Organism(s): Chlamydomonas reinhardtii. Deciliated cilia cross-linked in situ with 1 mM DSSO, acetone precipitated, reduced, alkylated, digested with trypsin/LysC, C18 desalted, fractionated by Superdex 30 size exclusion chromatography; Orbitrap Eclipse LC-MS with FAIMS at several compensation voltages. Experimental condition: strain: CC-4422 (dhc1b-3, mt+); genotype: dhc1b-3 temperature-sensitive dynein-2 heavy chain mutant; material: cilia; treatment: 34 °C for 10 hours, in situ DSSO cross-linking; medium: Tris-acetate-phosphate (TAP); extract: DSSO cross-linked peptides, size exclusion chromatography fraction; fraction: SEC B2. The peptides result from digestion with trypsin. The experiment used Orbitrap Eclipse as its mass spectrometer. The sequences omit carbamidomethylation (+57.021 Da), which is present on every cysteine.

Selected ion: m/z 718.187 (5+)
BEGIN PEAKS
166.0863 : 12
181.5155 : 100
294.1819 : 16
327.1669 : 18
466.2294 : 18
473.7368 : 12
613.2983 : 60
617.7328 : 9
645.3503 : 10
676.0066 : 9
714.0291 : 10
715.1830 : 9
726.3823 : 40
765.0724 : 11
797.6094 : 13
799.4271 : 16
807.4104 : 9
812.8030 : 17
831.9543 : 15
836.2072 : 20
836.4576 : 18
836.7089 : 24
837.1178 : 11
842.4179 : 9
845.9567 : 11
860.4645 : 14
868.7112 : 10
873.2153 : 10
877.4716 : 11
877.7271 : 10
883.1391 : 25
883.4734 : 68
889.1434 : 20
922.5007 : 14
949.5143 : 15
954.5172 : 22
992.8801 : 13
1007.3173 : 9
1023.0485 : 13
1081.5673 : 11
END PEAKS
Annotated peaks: 294.1819 [y2] | 466.2294 [y4] | 473.7368 [b8^2] | 613.2983 [y5] | 726.3823 [y6] | 765.0724 [b20^3] | 836.4576 [b22^3] | 889.1434 [b24^3] | 922.5007 [y8] | 949.5143 [y18^2] | 954.5172 [b26^3] | 1023.0485 [y19^2]
Interpretation: VM(ox)TERLEALVQQKFPNLAAHTLASPVLFGDFK
Confidence: 90%
Modified residues: oxidation on M2; Molecular formula: C164H260N42O46S; Calculated mass: 3585.9018 Da; Backbone bonds with an ion: 10 of 31; Neutral mass: 3585.899 Da; Order not shown by the fragments: V1-A8, L9-K13, P15-H20, T21-L22, A23-S24, P25-V26, G29-D30, F31-K32